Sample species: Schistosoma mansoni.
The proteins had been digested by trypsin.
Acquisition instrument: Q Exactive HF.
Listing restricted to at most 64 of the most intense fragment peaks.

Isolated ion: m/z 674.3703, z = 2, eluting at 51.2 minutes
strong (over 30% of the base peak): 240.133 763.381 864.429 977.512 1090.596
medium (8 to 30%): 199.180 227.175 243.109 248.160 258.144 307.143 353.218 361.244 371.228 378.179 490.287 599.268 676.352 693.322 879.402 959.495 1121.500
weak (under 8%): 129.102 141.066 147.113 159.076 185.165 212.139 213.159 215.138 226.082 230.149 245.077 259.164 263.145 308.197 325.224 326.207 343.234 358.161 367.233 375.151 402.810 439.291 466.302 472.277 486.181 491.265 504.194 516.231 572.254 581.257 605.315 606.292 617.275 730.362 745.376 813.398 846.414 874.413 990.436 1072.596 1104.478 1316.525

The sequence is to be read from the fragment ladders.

In neutral form, the 2+ precursor at m/z 674.3703 has a mass of 1346.726 Da.

The y ions, taken from the C-terminus, build up from water plus a proton (19.018):
y1 147.113: +128.095 = K
y2 248.160: +101.047 = T
y3 361.244: +113.084 = L/I
y4 490.287: +129.043 = E
y5 605.315: +115.028 = D
y6 676.352: +71.037 = A
y7 763.381: +87.029 = S
y8 864.429: +101.048 = T
y9 977.512: +113.083 = L/I
y10 1090.596: +113.084 = L/I
Delta mass, final y ion to intact peptide (MH+): 257.14 = maybe E + K, or R + T; order not shown

b series from the N-terminal end, starting value H+ (1.007):
b2 159.076: +158.069 = maybe A + S, or G + T; order not shown
b3 258.144: +99.068 = V
b4 371.228: +113.084 = L/I

Result: <gap 158.069>VLLTSADELTK, incomplete where a mass is shown. Leu and Ile weigh the same, so both are written L.

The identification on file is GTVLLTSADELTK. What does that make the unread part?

GT accounts for the 158.069 gap (calc. 158.069).
Total: 1346.729 Da calculated, 1346.726 Da from the precursor.

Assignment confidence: almost certain, 99%
Marked peaks:
147.11	y1
248.16	y2
361.24	y3
490.29	y4
605.32	y5
676.35	y6
763.38	y7
864.43	y8
977.51	y9
1090.60	y10
159.08	b2
258.14	b3
371.23	b4
129.10	y1-H2O
343.23	y3-H2O
472.28	y4-H2O
745.38	y7-H2O
846.41	y8-H2O
959.50	y9-H2O
1072.60	y10-H2O
141.07	b2-H2O
240.13	b3-H2O
353.22	b4-H2O
466.30	b5-H2O
230.15	a3
185.17	VL-CO internal
213.16	VL internal
215.14	LT internal
245.08	DE internal
358.16	DEL internal
375.15	TSAD internal
Likely interfering peptide: LINQWSDLAC[Carbamidomethyl]K (2+, m/z 674.34): b2 227.18, y2 307.14, y3 378.18, y4 491.27, y5 606.29, y6 693.32, y7 879.40, y9 1121.50